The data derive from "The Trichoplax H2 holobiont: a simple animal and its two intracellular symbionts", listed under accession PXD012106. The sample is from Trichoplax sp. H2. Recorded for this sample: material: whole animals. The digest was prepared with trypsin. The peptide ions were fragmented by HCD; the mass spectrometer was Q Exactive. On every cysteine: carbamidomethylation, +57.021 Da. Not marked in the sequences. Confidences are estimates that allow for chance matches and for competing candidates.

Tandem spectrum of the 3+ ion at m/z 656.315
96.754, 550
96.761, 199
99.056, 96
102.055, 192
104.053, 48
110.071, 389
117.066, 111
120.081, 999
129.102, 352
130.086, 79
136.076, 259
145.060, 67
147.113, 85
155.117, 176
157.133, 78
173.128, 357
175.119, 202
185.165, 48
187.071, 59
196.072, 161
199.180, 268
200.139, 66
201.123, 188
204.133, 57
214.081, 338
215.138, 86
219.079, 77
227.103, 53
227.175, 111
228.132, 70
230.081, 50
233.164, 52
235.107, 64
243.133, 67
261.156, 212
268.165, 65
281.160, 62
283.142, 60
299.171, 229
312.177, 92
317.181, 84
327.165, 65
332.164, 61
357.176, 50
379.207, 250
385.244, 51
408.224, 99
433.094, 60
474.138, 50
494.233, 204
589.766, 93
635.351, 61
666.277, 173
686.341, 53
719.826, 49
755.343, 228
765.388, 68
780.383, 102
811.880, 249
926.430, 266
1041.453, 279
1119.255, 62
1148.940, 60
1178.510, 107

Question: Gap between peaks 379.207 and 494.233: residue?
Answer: The gap equals 115.026 and corresponds to aspartate (D), which has a residue mass of 115.027.

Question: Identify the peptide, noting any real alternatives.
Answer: GSSIIAM[+15.9949]LHDFLGDDGFR, probability 0.99

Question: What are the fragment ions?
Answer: 104.053 (immonium M), 110.071 (immonium H), 117.066 (a2), 120.081 (immonium F), 145.060 (b2), 173.128 (SI-CO internal), 175.119 (y1), 199.180 (II-CO internal), 201.123 (SI internal), 214.081 (b3-H2O), 219.079 (AM[+15.9949] internal), 227.175 (II internal), 233.164 (FL-CO internal), 261.156 (FL internal), 327.165 (b4-H2O), 332.164 (IAM[+15.9949] internal), 379.207 (y3), 385.244 (SIIA internal), 494.233 (y4), 589.766 (y10++), 666.277 (y6), 719.826 (y12++), 755.343 (y13++), 811.880 (y14++), 926.430 (y8), 1041.453 (y9), 1178.510 (y10)

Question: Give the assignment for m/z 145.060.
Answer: Assignment for m/z 145.060: b2, i.e. the first 2 residues (GS), charge 1+.

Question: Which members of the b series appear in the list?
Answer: b2.

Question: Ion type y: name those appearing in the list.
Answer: y1, y3, y4, y6, y8, y9, y10, y12, y13 and y14.